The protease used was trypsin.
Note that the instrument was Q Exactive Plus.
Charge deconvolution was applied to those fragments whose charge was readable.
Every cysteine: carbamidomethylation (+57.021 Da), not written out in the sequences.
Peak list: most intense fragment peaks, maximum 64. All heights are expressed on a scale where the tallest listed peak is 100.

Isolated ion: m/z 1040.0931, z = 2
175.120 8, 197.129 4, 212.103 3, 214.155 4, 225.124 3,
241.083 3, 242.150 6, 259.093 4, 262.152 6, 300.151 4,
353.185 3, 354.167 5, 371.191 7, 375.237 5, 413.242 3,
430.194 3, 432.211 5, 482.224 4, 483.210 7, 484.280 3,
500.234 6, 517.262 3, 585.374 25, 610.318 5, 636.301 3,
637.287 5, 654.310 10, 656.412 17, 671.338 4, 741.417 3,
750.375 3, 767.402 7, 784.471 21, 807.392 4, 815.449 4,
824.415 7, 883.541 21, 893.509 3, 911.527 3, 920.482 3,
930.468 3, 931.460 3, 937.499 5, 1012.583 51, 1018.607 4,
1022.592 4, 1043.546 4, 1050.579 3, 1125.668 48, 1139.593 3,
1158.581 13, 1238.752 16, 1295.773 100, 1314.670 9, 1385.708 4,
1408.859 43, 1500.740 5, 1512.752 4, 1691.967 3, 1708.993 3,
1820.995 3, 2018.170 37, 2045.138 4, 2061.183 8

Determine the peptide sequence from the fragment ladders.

From precursor m/z 1040.0931 and charge 2+, the neutral mass comes to 2078.172 Da.

With water plus a proton (19.018) as the starting point, the y ladder from the C-terminus reads:
y1 175.120: +156.102 = R
y2 262.152: +87.032 = S
y3 375.237: +113.085 = L/I
y5 585.374: +210.137 = a gap consistent with L/I + P
y6 656.412: +71.038 = A
y7 784.471: +128.059 = Q
y8 883.541: +99.070 = V
y9 1012.583: +129.042 = E
y10 1125.668: +113.085 = L/I
y11 1238.752: +113.084 = L/I
y12 1295.773: +57.021 = G
y13 1408.859: +113.086 = L/I
y15 1708.993: +300.134 = a gap consistent with H + Y, or N + W
Step from the final y ion to the whole peptide (MH+): 370.19 = a gap that this step does not resolve

b ions: N-terminus first, starting mass one proton (1.007):
b2 242.150: +241.143 = a gap consistent with L/I + Q
b3 371.191: +129.041 = E
b4 500.234: +129.043 = E
b5 671.338: +171.104 = K(+43.01)

What the steps support is <gap 241.143>EEK[Carbamyl]LGLLEVQA<gap 210.137>LSR; they leave the rest open. Any L could be I.

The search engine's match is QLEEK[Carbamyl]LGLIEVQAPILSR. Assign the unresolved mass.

QL accounts for the 241.143 gap (calc. 241.143).
PI accounts for the 210.137 gap (calc. 210.137).
The whole peptide comes to 2078.174 Da, against 2078.172 measured.

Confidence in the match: probable, 90%
Peaks accounted for: y1 at 175.120 | a2 at 214.155 | b2-NH3 at 225.124 | internal EE-H2O at 241.083 | b2 at 242.150 | internal EE at 259.093 | y2 at 262.152 | b3-H2O at 353.185 | b3-NH3 at 354.167 | b3 at 371.191 | y3 at 375.237 | internal GLIE at 413.242 | internal EEK[Carbamyl] at 430.194 | b4-H2O at 482.224 | b4-NH3 at 483.210 | b4 at 500.234 | y5 at 585.374 | b5-NH3 at 654.310 | y6 at 656.412 | b5 at 671.338 | b6-NH3 at 767.402 | y7 at 784.471 | b7-NH3 at 824.415 | y8 at 883.541 | b8-NH3 at 937.499 | y9 at 1012.583 | b9-NH3 at 1050.579 | y10 at 1125.668 | y11 at 1238.752 | y12 at 1295.773 | y13 at 1408.859 | y15-NH3 at 1691.967 | y15 at 1708.993